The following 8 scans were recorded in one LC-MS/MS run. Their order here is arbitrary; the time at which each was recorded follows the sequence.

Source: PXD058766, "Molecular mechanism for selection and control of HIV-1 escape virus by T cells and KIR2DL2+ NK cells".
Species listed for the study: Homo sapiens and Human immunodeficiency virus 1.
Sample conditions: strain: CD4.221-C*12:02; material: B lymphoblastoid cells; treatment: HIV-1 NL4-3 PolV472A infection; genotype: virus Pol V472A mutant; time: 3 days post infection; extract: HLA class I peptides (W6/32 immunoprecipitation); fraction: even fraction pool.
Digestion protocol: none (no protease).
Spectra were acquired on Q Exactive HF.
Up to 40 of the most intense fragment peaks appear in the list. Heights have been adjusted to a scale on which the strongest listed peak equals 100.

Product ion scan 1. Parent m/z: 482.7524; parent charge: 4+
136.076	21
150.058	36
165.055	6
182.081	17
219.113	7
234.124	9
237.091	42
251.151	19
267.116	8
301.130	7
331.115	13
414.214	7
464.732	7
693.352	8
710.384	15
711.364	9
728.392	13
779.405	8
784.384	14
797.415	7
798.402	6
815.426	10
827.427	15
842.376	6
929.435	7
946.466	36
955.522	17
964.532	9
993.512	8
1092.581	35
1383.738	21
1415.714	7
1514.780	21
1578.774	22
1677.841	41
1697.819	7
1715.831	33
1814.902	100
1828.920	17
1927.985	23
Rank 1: IHYMYKHKMYRKMV (confidence 0.99)
Identified fragments: 827.43 = y6, 955.52 = y7, 1092.58 = y8, 1383.74 = y10, 1514.78 = y11, 1677.84 = y12, 1814.90 = y13, 251.15 = b2, 414.21 = b3, 1927.99 = p, 301.13 = internal HY, 136.08 = Imm-Y
tR = 31.6 min

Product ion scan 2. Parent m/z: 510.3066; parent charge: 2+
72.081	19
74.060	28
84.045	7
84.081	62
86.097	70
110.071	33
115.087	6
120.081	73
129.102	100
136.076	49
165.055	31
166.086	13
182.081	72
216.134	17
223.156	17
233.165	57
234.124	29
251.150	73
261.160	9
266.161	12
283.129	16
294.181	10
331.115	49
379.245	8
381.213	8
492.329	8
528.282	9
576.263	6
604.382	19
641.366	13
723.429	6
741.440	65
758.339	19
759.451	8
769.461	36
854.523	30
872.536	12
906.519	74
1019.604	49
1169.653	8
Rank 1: IHKIFSKF (confidence 0.99)
Identified fragments: 166.09 = y1, 294.18 = y2, 381.21 = y3, 528.28 = y4, 641.37 = y5, 769.46 = y6, 906.52 = y7, 251.15 = b2, 379.25 = b3, 492.33 = b4, 854.52 = b7, 223.16 = a2, 1019.60 = p, 84.08 = Imm-K-NH3, 86.10 = Imm-L/I, 110.07 = Imm-H, 120.08 = Imm-F
tR = 38.0 min

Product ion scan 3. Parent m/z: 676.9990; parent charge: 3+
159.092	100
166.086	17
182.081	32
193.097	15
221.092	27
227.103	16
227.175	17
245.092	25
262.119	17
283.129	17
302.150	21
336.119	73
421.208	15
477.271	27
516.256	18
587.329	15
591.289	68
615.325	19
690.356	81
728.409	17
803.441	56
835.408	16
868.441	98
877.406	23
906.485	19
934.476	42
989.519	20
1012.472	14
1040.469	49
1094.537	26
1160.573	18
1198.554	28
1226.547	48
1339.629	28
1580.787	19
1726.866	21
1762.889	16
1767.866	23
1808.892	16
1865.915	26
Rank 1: YGDLNGKEYWLVKNSWG (confidence 0.99)
Identified fragments: 262.12 = y2, 591.29 = y5, 690.36 = y6, 803.44 = y7, 989.52 = y8, 1580.79 = y13, 1808.89 = y15, 1865.92 = y16, 221.09 = b2, 336.12 = b3, 877.41 = b8, 1040.47 = b9, 1226.55 = b10, 1339.63 = b11, 1767.87 = b15, 193.10 = a2, 1012.47 = a9, 1198.55 = a10, 421.21 = internal KEY, 516.26 = internal KNSW, 159.09 = Imm-W
tR = 62.6 min

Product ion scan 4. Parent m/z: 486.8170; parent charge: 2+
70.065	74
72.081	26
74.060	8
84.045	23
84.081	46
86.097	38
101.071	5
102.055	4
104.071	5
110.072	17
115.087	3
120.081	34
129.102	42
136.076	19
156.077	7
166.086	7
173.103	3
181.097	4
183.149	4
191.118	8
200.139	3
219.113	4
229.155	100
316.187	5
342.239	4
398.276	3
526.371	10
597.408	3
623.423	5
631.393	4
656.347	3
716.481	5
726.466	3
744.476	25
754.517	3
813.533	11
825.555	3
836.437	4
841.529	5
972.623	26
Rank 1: FAKKGVLPL (confidence 0.99)
Identified fragments: 229.16 = y2, 342.24 = y3, 754.52 = y7, 825.56 = y8, 219.11 = b2, 631.39 = b6, 744.48 = b7, 841.53 = b8, 726.47 = b7-H2O, 191.12 = a2, 716.48 = a7, 813.53 = a8, 972.62 = p, 200.14 = internal AK, 398.28 = internal KGVL, 70.07 = Imm-P, 72.08 = Imm-V, 84.08 = Imm-K-NH3, 86.10 = Imm-L/I, 120.08 = Imm-F
tR = 42.2 min

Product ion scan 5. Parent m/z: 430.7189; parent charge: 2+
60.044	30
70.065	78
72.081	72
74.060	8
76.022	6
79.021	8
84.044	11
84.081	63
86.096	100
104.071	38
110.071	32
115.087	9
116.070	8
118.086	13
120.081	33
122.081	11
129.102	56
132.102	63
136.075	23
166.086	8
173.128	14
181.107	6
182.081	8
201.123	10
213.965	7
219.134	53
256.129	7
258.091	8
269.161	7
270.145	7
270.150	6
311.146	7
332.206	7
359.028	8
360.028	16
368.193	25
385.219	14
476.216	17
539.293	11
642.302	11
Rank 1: KAANPGCSL (confidence 0.99)
Identified fragments: 132.10 = y1, 219.13 = y2, 476.22 = y5, 385.22 = b4, 539.29 = b6, 270.15 = b6^2+, 642.30 = b7, 201.12 = y2-H2O, 368.19 = b4-NH3, 258.09 = internal PGC, 60.04 = Imm-S, 70.07 = Imm-P, 84.08 = Imm-K-NH3, 86.10 = Imm-L/I
tR = 33.5 min

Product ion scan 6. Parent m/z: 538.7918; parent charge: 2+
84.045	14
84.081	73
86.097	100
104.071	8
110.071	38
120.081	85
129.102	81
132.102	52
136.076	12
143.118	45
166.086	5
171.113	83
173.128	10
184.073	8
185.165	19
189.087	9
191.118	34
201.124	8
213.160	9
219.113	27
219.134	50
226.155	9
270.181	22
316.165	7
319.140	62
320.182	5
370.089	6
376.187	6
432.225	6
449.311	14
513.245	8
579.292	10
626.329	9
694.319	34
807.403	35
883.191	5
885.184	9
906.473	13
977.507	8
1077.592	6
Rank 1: VAVLDFIHY (confidence 0.99)
Identified fragments: 319.14 = y2, 432.23 = y3, 579.29 = y4, 694.32 = y5, 807.40 = y6, 906.47 = y7, 977.51 = y8, 171.11 = b2, 270.18 = b3, 143.12 = a2, 185.17 = internal VL-CO, 213.16 = internal VL, 376.19 = internal LDF, 513.25 = internal DFIH, 86.10 = Imm-L/I, 110.07 = Imm-H, 120.08 = Imm-F, 136.08 = Imm-Y
tR = 73.7 min

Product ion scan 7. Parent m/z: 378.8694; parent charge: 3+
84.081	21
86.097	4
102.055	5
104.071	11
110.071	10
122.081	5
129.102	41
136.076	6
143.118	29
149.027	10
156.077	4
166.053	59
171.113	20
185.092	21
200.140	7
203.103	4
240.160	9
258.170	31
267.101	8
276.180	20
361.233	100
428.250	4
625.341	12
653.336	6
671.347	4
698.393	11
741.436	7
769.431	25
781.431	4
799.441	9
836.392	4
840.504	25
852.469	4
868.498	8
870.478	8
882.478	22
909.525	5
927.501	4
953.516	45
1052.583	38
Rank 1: VAKEARNVTM(+15.99) (confidence 0.99)
Identified fragments: 166.05 = y1, 267.10 = y2, 836.39 = y7, 171.11 = b2, 428.25 = b4, 769.43 = b7, 868.50 = b8, 203.10 = y2-CH4SO, 143.12 = a2, 741.44 = a7, 840.50 = a8, 84.08 = Imm-K-NH3, 102.06 = Imm-E
tR = 20.7 min

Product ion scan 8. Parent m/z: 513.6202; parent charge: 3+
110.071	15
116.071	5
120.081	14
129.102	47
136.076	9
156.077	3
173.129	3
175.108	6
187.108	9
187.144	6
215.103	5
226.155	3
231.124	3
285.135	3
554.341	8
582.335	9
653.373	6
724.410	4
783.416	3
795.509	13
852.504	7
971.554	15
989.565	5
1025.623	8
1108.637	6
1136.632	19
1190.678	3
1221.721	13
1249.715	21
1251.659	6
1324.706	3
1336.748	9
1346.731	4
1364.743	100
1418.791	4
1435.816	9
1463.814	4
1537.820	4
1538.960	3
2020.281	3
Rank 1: APRSGLAAKHFIDVG (confidence 0.99)
Identified fragments: 175.11 = y2, 582.34 = b6, 653.37 = b7, 724.41 = b8, 852.50 = b9, 989.57 = b10, 1136.63 = b11, 1249.72 = b12, 1364.74 = b13, 1463.81 = b14, 971.55 = b10-H2O, 1346.73 = b13-H2O, 554.34 = a6, 1108.64 = a11, 1221.72 = a12, 1336.75 = a13, 1435.82 = a14, 187.11 = internal DV-CO, 215.10 = internal DV, 285.14 = internal HF, 110.07 = Imm-H, 120.08 = Imm-F
tR = 40.0 min